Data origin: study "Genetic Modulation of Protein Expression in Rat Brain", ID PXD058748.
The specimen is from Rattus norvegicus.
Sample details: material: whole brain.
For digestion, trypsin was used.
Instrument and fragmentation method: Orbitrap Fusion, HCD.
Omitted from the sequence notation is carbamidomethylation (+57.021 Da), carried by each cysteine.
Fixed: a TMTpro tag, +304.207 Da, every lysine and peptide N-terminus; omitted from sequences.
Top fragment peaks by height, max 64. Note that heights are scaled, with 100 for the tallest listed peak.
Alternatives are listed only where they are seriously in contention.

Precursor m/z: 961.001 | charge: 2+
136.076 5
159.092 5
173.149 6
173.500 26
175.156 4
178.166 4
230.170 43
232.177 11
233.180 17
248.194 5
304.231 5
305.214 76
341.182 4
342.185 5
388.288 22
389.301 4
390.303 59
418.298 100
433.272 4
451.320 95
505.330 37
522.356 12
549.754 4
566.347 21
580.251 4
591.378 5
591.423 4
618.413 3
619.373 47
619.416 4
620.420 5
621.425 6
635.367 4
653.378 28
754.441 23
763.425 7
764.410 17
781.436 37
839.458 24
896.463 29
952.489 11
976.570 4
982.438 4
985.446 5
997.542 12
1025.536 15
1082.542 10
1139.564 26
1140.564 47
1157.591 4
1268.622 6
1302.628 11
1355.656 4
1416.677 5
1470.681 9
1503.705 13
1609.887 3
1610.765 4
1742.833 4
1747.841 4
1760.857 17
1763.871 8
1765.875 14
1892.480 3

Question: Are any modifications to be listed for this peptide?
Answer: No, there is none to report.

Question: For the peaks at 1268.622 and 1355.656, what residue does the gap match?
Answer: For a gap of 87.034, the match is serine (S), with residue mass 87.032.

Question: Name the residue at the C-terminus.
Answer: Residue: lysine (K).

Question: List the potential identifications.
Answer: ISNYGWDQSDK
ID confidence: confident, 99%

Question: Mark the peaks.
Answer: 136.076: imm. Y, 159.092: imm. W, 305.214: intact tag, 390.303: a1+, 418.298: b1+, 451.320: y1+, 505.330: b2+, 566.347: y2+, 591.378: a3+, 619.373: b3+, 635.367: y3-H2O+, 653.378: y3+, 763.425: y4-H2O+, 764.410: y4-NH3+, 781.436: y4+, 839.458: b5+, 896.463: y5+, 952.489: parent-NH3++, 997.542: a6+, 1025.536: b6+, 1082.542: y6+, 1139.564: y7+, 1140.564: b7+, 1268.622: b8+, 1302.628: y8+, 1355.656: b9+, 1416.677: y9+, 1470.681: b10+, 1503.705: y10+

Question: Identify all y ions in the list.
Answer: y1, y2, y3, y4, y5, y6, y7, y8, y9 and y10.

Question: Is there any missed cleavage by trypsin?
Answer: No, none.

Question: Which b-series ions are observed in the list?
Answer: b1, b2, b3, b5, b6, b7, b8, b9 and b10.